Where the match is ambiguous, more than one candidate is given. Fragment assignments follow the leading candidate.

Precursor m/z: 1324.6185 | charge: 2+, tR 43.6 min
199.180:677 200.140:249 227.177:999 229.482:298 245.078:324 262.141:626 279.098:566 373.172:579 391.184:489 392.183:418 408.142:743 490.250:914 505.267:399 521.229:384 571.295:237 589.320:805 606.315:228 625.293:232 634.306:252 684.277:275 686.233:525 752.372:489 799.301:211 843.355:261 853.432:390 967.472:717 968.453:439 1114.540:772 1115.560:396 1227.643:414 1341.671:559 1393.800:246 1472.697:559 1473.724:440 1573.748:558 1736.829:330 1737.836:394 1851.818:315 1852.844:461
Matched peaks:
| m/z | ion |
|---|---|
| 262.141 | y2 |
| 391.184 | y3 |
| 490.250 | y4 |
| 589.320 | y5 |
| 752.372 | y6 |
| 853.432 | y7 |
| 967.472 | y8 |
| 1114.540 | y9 |
| 1227.643 | y10 |
| 1341.671 | y11 |
| 1472.697 | y12 |
| 1573.748 | y13 |
| 1736.829 | y14 |
| 1851.818 | y15 |
| 227.177 | b2 |
| 505.267 | b4 |
| 634.306 | b5 |
| 373.172 | y3-H2O |
| 199.180 | a2 |
| 606.315 | a5 |
| 245.078 | DE internal |
| 279.098 | YD internal |
| 392.183 | LYD internal |
| 408.142 | YDE internal |
| 521.229 | LYDE internal |
| 1737.836 | y14 isotope |
Sequence: LLYDEYDYTMNIFNTYVVEDK
Confidence: 99%
Modified residues: none
Calculated monoisotopic mass: 2647.2040 Da
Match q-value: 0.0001
Measured neutral mass: 2647.222 Da

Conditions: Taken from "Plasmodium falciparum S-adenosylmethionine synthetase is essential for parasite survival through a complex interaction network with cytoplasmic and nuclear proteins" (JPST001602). Experimental condition: organism: Plasmodium falciparum; strain: NF54; extract: streptavidin pull-down of biotinylated proteins; method: nanoLC-MS/MS Orbitrap Exploris 480 DDA positive mode. Proteolysis: trypsin. Fragmentation | HCD.